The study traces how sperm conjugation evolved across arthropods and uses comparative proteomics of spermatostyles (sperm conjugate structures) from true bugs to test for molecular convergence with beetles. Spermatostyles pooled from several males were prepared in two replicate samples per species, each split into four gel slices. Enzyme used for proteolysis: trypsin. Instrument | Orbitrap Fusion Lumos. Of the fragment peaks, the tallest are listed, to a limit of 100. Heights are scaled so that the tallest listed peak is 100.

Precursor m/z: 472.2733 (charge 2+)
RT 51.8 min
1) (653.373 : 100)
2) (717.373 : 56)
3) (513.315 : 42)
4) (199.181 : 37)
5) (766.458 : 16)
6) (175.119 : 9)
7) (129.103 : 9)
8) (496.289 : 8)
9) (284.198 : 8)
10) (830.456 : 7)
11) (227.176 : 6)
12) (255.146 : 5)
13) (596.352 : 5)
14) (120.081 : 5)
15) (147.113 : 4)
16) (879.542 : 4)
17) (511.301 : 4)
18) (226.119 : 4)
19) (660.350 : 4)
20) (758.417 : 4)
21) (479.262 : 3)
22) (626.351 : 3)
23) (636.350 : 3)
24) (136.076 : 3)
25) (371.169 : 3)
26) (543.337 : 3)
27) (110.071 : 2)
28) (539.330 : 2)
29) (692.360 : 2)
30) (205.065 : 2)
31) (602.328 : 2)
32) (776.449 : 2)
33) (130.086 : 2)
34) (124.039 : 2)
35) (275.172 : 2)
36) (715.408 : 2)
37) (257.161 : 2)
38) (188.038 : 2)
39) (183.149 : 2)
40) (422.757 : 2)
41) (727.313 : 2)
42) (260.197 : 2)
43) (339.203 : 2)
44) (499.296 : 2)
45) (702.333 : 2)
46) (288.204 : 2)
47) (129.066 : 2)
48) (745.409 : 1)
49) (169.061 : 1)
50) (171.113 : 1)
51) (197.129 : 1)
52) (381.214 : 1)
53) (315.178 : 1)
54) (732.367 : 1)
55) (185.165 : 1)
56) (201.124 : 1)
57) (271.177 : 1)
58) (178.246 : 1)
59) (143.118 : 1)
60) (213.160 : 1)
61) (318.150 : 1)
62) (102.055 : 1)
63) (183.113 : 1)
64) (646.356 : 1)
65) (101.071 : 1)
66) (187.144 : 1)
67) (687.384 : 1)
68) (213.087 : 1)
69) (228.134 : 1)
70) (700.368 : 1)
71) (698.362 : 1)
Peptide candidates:
  LIGM(+15.99)PQIR 0.99
Elemental formula: C41H74N12O11S | Calculated monoisotopic mass: 942.5321 Da | Matched intensity: 74% | Protein match: Uncharacterized protein (g.25370, A0A1B6FE22) | Position in protein: 188-195 | Measured neutral mass: 942.532 Da | Order not shown by the fragments: P5-Q6
Peak labels: y(6)-CH4SO (653.373), y(6) (717.373), y(4) (513.315), a(2) (199.181), y(7)-CH4SO (766.458), y(1) (175.119), y(4)-NH3 (496.289), b(3) (284.198), y(7) (830.456), b(2) (227.176), y(5)-CH4SO (596.352), int(PQ) (226.119), y(5) (660.350), int(GM(+15.99)) (205.065), y(4)^2 (257.161), int(PQI) (339.203), y(2) (288.204), int(IG) (171.113), y(2)-NH3 (271.177), int(IG-CO) (143.118), int(IGM(+15.99)) (318.150), immonium Q (101.071)